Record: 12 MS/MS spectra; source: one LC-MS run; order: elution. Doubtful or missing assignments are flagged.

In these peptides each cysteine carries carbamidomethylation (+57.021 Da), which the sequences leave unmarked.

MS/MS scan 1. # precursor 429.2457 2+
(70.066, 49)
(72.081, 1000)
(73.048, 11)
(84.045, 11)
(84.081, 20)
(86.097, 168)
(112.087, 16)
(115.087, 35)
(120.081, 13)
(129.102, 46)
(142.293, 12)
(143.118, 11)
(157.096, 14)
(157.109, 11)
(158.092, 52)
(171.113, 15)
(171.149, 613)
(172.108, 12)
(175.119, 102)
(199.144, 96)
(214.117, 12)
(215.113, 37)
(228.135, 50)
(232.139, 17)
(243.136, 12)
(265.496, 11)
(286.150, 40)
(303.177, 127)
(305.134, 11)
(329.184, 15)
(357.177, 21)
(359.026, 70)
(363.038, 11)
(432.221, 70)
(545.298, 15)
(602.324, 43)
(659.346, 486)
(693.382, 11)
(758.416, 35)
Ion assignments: 175.12 = y1+ +R, 232.14 = y2+ +G, 303.18 = y3+ +A, 432.22 = y4+ +E, 545.30 = y5+ +L, 602.32 = y6+ +G, 659.35 = y7+ +G, 758.42 = y8+ +V, 199.14 = b2+ +VV, 157.11 = y1-H2O+, 158.09 = y1-NH3+, 215.11 = y2-NH3+, 286.15 = y3-NH3+, 171.15 = a2+, 129.10 = internal-VG-CO, 143.12 = internal-GL-CO, 157.10 = internal-VG, 171.11 = internal-GL, 214.12 = internal-VGG, 228.14 = internal-GGL, 243.14 = internal-LE, 357.18 = internal-GGLE, 72.08 = immonium V, 84.05 = immonium E-H2O, 86.10 = immonium L/I, 112.09 = immonium R-NH3
Interpretation: VVGGLEAGR
ID confidence: 99%
Formula: C36H64N12O12
Calculated mass: 856.4767 Da
Intensity explained: 92%
Backbone bonds with an ion: 8 of 8
Cleavage: one end was not made by the enzyme
Order not shown by the fragments: none

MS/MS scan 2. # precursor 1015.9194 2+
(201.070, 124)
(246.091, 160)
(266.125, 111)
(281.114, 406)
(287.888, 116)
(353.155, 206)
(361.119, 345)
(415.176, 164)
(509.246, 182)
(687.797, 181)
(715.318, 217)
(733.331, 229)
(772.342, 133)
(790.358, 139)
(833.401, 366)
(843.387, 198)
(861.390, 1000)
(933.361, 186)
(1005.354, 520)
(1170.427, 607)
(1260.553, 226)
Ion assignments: 281.11 = y2+ +DF, 1170.43 = y13+, 509.25 = b5+, 733.33 = b7+ +SH, 790.36 = b8+ +G, 861.39 = b9+ +A, 1260.55 = b14+, 687.80 = b16++ +GG, 933.36 = b21++, 715.32 = b7-H2O+, 772.34 = b8-H2O+, 843.39 = b9-H2O+, 833.40 = a9+, 246.09 = internal-GGM, 266.13 = internal-AGH, 353.16 = internal-AGHS
Interpretation: KDAGHSHGAPGGGMGGMGGMDF
ID confidence: 85%
Formula: C82H123N27O28S3
Calculated mass: 2029.8193 Da
Intensity explained: 78%
Backbone bonds with an ion: 8 of 21
Order not shown by the fragments: K1-H5, S6-H7, P10-M14, M17-M20

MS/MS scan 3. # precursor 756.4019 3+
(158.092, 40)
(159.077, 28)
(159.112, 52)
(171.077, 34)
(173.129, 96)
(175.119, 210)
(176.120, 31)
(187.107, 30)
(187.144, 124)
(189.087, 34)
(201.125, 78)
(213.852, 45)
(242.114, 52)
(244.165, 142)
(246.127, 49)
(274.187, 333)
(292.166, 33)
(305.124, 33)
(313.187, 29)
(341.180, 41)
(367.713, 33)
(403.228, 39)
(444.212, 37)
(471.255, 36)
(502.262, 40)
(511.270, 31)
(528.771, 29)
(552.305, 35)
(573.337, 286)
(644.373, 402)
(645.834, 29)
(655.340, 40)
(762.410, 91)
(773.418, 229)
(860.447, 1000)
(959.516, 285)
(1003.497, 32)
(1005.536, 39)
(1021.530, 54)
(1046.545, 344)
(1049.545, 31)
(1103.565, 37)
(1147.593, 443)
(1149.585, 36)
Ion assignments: none made
Interpretation: unknown

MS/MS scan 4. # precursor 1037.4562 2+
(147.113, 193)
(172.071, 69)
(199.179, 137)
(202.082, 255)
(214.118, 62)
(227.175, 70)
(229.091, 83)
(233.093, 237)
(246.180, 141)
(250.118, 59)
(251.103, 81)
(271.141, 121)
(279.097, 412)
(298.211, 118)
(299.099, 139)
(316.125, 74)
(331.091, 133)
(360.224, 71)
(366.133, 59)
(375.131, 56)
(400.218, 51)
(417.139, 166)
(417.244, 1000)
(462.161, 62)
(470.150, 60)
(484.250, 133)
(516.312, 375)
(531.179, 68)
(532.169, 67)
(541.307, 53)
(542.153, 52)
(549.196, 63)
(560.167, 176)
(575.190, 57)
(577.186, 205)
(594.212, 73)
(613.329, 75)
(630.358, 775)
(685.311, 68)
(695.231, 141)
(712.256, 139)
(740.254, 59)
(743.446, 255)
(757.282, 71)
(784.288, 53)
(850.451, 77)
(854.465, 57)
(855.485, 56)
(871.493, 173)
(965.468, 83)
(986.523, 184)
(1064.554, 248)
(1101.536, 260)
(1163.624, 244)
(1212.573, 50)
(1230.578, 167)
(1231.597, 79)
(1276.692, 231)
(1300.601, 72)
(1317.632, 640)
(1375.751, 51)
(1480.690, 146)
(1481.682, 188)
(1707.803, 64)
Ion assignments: 147.11 = y1+ +K, 246.18 = y2+ +V, 360.22 = y3+ +N, 417.24 = y4+ +G, 516.31 = y5+ +V, 630.36 = y6+ +N, 743.45 = y7+ +I, 871.49 = y8+ +Q, 986.52 = y9+ +D, 1101.54 = y10+ +D, 1230.58 = y11+ +E, 1317.63 = y12+ +S, 1480.69 = y13+ +Y, 279.10 = b2+ +YD, 366.13 = b3+ +S, 594.21 = b5+ +NN, 757.28 = b6+ +Y, 400.22 = y4-NH3+, 613.33 = y6-NH3+, 854.47 = y8-NH3+, 1212.57 = y11-H2O+, 1300.60 = y12-NH3+, 462.16 = b4-H2O+, 577.19 = b5-NH3+, 740.25 = b6-NH3+, 251.10 = a2+, 172.07 = internal-GN, 202.08 = internal-SN, 214.12 = internal-NV, 229.09 = internal-NN, 271.14 = internal-NVG, 316.13 = internal-SNN, 1481.68 = y13+ M+1
Interpretation: YDSNNYSEDDQINVGNVK
ID confidence: 99%
Formula: C86H128N24O36
Calculated mass: 2072.8923 Da
Intensity explained: 66%
Backbone bonds with an ion: 15 of 17
Cleavage: one end was not made by the enzyme
Order not shown by the fragments: Y1-D2

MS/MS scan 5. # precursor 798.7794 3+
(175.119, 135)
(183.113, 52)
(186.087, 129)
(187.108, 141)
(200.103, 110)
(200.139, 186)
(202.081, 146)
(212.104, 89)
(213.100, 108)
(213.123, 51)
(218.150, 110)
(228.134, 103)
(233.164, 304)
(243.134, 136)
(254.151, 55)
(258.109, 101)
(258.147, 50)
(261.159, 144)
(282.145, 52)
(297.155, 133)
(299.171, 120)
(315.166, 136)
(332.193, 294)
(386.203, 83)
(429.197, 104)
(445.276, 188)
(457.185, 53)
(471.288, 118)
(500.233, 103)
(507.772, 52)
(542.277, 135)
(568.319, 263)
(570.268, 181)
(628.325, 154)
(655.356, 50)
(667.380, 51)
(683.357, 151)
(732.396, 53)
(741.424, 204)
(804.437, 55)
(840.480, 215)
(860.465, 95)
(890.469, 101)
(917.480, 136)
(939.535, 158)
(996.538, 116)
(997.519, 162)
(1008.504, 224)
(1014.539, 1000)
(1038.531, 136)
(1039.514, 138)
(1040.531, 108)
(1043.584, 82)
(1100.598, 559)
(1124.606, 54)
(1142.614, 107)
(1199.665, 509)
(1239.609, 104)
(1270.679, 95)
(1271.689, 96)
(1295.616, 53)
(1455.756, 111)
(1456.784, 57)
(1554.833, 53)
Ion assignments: 332.19 = y3+ +GQK, 445.28 = y4+ +L, 860.47 = y9+, 917.48 = y10+ +G, 1014.54 = y11+ +P, 507.77 = y11++, 1142.61 = y12+ +K, 1270.68 = y14+ +GA, 1455.76 = y16+ +GQ, 1554.83 = y17+ +V, 732.40 = y23+++, 200.14 = b2+ +KA, 315.17 = b3+ +D, 386.20 = b4+ +A, 741.42 = b7+ +IE(me)V, 840.48 = b8+ +V, 939.54 = b9+ +V, 1124.61 = b24++, 258.15 = y2-NH3+, 997.52 = y11-NH3+, 996.54 = y21-NH3++, 183.11 = b2-NH3+, 297.16 = b3-H2O+, 212.10 = internal-PGG, 258.11 = internal-ADA, 299.17 = internal-LGQ, 457.19 = internal-PGGGGM, 1271.69 = y14+ M+1
Interpretation: KADAIE(me)VVVGQGAKPGGGGMLLGQK
ID confidence: 60%

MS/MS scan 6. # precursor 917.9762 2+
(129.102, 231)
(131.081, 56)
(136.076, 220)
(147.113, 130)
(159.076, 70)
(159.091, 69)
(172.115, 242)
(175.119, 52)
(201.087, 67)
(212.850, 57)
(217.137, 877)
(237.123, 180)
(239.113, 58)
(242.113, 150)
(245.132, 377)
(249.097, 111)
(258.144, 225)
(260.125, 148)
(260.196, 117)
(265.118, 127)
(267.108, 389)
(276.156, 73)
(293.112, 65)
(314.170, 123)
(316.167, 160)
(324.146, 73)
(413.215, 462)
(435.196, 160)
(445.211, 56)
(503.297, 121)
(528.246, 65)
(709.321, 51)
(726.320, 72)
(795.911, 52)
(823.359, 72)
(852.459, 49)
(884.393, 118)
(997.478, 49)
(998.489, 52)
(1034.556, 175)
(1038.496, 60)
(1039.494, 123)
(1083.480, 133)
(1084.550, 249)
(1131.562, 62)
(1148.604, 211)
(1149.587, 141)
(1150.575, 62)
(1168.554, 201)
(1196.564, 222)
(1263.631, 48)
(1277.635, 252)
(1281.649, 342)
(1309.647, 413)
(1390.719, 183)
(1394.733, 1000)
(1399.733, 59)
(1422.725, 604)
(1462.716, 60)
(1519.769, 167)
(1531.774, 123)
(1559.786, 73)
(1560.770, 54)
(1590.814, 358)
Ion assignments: 147.11 = y1+ +K, 276.16 = y2+ +E, 413.22 = y3+ +H, 1519.77 = y12+, 1590.81 = y13+ +A, 795.91 = y13++, 852.46 = y14++ +I, 245.13 = b2+ +MI, 316.17 = b3+ +A, 445.21 = b4+ +E, 709.32 = b6+ +LE(na), 823.36 = b7+ +N, 1083.48 = b9+ +PY, 1196.56 = b10+ +I, 1309.65 = b11+ +L, 1422.73 = b12+ +I, 1559.79 = b13+ +H, 129.10 = y1-H2O+, 258.14 = y2-H2O+, 217.14 = a2+, 1281.65 = a11+, 1394.73 = a12+, 201.09 = internal-AE, 237.12 = internal-LE(na)-CO, 239.11 = internal-HE-CO, 249.10 = internal-HE-H2O, 265.12 = internal-LE(na), 267.11 = internal-HE, 314.17 = internal-IAE, 136.08 = immonium Y
Interpretation: MIAELENPYILIHEK + a sodium ion in place of a proton (+21.982 Da) (site open)
ID confidence: 90%

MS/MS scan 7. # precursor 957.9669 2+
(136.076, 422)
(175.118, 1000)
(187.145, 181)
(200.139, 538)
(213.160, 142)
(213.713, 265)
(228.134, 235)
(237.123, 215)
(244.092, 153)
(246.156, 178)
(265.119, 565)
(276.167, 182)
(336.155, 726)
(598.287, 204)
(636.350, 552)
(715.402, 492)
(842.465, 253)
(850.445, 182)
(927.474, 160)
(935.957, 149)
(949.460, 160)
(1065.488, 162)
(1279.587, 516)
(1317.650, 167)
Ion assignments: 175.12 = y1+ +R, 246.16 = y2+ +A, 636.35 = y5+ +NLY, 850.45 = y7+ +VD, 1317.65 = y12+, 213.16 = b2+ +LV, 598.29 = b5+ +FSE(na), 1065.49 = b10+, 1279.59 = b12+ +VD, 949.46 = precursor-NH3++, 200.14 = internal-NL-CO, 228.13 = internal-NL, 136.08 = immonium Y
Interpretation: LVFSEPGTPDVDNLYAR and a sodium ion in place of a proton (+21.982 Da), position not fixed by the fragments
ID confidence: 40%

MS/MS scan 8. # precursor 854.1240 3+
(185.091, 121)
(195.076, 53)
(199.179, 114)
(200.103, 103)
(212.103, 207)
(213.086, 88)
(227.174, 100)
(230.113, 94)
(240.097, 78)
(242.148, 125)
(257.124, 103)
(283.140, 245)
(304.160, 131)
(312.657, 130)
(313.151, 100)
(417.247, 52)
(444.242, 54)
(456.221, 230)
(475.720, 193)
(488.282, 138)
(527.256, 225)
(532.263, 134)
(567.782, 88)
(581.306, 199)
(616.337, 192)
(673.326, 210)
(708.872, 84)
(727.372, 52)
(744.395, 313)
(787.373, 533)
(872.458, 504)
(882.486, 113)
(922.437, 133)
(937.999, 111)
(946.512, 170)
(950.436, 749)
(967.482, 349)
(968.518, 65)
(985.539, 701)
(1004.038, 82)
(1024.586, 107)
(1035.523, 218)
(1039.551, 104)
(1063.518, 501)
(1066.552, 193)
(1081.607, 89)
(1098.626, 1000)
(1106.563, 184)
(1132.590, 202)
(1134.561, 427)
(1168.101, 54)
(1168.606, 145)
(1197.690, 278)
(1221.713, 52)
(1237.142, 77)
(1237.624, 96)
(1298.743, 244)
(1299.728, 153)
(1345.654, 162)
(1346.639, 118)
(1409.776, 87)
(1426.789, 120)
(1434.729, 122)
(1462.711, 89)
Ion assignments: none made
Interpretation: no peptide assigned

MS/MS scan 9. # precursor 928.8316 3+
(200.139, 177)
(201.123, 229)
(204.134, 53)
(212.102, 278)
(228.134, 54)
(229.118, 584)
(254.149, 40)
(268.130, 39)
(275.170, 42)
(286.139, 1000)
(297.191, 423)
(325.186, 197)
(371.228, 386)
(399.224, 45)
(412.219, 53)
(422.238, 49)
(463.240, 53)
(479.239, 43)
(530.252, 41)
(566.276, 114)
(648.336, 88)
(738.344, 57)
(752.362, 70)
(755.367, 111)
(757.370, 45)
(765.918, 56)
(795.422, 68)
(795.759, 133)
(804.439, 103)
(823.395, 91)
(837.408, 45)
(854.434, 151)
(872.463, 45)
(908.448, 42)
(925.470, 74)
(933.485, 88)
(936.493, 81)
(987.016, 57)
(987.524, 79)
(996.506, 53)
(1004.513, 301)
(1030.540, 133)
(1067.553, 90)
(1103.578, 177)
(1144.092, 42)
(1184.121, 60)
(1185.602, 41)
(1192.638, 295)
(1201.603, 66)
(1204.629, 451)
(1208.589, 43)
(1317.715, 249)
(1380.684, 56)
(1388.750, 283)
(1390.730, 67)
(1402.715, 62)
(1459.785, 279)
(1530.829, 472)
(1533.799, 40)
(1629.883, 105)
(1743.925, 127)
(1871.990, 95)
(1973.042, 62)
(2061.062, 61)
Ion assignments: 204.13 = y2+ +GK, 275.17 = y3+ +A, 987.52 = y20++, 2061.06 = y21+ +S, 229.12 = b2+ +VE, 286.14 = b3+ +G, 399.22 = b4+ +I, 1184.12 = y25-H2O++, 268.13 = b3-H2O+, 201.12 = a2+, 371.23 = a4+, 212.10 = internal-PGG, 228.13 = internal-GGI, 325.19 = internal-GIPG, 412.22 = internal-PGGIS
Interpretation: VEGIPGGISTGANVAAAISVAQRPEYAGK selected as M+1
ID confidence: 60%
Alternatives: VEGIPGGISTGANVAAAISVAERPEYAGK 25%
Another sequence also explains some of the peaks.

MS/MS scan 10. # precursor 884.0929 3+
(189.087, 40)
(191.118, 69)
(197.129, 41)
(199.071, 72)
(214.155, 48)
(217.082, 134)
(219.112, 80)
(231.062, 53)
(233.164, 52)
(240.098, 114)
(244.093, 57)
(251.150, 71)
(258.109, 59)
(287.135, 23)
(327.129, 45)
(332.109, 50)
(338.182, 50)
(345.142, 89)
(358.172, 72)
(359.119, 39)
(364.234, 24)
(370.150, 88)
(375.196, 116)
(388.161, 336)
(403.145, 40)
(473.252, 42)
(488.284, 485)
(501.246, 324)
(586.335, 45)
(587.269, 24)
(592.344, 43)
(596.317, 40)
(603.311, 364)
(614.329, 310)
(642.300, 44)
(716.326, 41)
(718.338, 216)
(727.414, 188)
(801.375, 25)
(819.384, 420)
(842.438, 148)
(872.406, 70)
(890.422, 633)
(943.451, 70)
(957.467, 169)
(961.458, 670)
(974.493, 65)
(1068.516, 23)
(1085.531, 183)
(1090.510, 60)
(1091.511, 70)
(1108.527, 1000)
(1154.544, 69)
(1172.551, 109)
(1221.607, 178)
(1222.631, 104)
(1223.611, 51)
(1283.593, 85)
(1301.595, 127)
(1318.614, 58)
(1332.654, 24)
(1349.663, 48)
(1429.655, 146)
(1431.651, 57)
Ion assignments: 375.20 = y3+ +AER, 488.28 = y4+ +I, 603.31 = y5+ +D, 718.34 = y6+ +D, 819.38 = y7+ +T, 890.42 = y8+ +A, 961.46 = y9+ +A, 1108.53 = y10+ +F, 1221.61 = y11+ +I, 1349.66 = y12+ +Q, 287.14 = y2-NH3+, 358.17 = y3-NH3+, 801.38 = y7-H2O+, 872.41 = y8-H2O+, 943.45 = y9-H2O+, 1090.51 = y10-H2O+, 1091.51 = y10-NH3+, 1332.65 = y12-NH3+, 388.16 = a3+, 189.09 = internal-TD-CO, 191.12 = internal-FA-CO, 199.07 = internal-TD-H2O, 217.08 = internal-TD, 219.11 = internal-FA, 231.06 = internal-DD, 240.10 = internal-EQ-H2O, 244.09 = internal-DQ, 251.15 = internal-HL, 258.11 = internal-EQ, 332.11 = internal-TDD, 364.23 = internal-HLL, 403.15 = internal-ATDD
Interpretation: DYHLLLDEQGDQIFAATDDIAER selected as M+2
ID confidence: 90%
Formula: C115H174N30O42
Calculated mass: 2647.2402 Da
Intensity explained: 66%
Backbone bonds with an ion: 10 of 22
Order not shown by the fragments: D1-D11, A21-R23

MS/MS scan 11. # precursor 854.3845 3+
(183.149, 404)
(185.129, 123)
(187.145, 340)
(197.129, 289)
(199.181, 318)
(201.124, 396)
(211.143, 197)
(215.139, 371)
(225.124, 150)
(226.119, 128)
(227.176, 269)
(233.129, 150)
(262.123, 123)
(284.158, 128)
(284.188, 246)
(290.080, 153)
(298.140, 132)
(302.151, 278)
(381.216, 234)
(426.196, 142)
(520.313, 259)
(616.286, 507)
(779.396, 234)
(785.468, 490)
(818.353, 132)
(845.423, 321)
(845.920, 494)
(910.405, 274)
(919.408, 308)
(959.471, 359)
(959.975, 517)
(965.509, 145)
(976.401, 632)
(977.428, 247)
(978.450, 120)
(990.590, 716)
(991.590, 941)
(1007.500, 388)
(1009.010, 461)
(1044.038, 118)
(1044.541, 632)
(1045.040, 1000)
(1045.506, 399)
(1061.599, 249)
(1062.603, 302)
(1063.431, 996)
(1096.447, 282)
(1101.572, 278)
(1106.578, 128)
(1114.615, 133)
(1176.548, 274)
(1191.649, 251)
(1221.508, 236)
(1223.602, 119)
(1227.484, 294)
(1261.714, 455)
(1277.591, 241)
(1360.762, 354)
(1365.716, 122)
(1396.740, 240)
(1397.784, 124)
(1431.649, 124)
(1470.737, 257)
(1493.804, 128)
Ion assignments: 1096.45 = y8+, 1227.48 = y9+ +M, 978.45 = y16-NH3++
Interpretation: EPSICELGIFSVMWSEHCSYK selected as M+2
ID confidence: 60%

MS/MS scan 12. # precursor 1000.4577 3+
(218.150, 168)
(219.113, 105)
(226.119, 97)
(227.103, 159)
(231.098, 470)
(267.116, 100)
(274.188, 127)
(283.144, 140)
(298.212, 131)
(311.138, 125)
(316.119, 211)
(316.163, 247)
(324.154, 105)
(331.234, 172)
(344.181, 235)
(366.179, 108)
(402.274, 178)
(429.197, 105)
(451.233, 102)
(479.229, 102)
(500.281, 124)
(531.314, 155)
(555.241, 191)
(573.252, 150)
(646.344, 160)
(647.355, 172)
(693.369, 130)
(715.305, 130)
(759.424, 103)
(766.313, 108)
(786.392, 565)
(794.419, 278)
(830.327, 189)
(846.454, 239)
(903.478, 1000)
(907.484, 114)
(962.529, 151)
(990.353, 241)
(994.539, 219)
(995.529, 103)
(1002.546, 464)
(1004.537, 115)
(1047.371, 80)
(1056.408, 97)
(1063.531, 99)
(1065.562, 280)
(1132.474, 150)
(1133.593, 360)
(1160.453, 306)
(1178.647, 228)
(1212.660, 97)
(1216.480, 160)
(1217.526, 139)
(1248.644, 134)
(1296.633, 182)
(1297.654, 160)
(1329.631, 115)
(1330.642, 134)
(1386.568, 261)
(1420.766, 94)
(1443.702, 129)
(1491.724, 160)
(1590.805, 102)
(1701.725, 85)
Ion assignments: 218.15 = y2+ +AK, 331.23 = y3+ +I, 402.27 = y4+ +A, 531.31 = y5+ +E, 646.34 = y6+ +D, 759.42 = y7+ +I, 846.45 = y8+ +S, 903.48 = y9+ +G, 1002.55 = y10+ +V, 1133.59 = y11+ +M, 1296.63 = y12+ +Y, 1443.70 = y13+ +F, 1047.37 = b9+, 1160.45 = b10+ +L, 1386.57 = b12+ +PE, 1701.73 = b15+ +PAF, 1132.47 = a10+, 316.16 = internal-PAF, 324.15 = internal-PEP, 366.18 = internal-DHL, 429.20 = internal-IDEA, 479.23 = internal-PAFY
Interpretation: GLCN(deam)GEYDHLPEPAFYMVGSIDEAIAK selected as M+2
ID confidence: 90%
Formula: C133H197N31O44S2
Calculated mass: 2996.3572 Da
Intensity explained: 41%
Backbone bonds with an ion: 15 of 26
Order not shown by the fragments: G1-H9, P11-E12, P13-A14, A26-K27

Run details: Organism of origin: Hyphomicrobium sp. MC8b. Differential label-free shotgun proteomics of the unsequenced dichloromethane-degrading bacterium Hyphomicrobium sp. MC8b grown with dichloromethane or methanol as sole carbon source (five biological replicates each in the study), searched against a pan-proteome database of 13 Hyphomicrobium genomes. The aim was to identify proteins needed for dichloromethane degradation, notably the DcmA dehalogenase. Conditions of this sample: strain: MC8b; material: cells; medium: mineral minimal medium; time: exponential phase; genome: PRJEB40967. The peptides result from digestion with trypsin. Analysis was carried out on Q Exactive HF.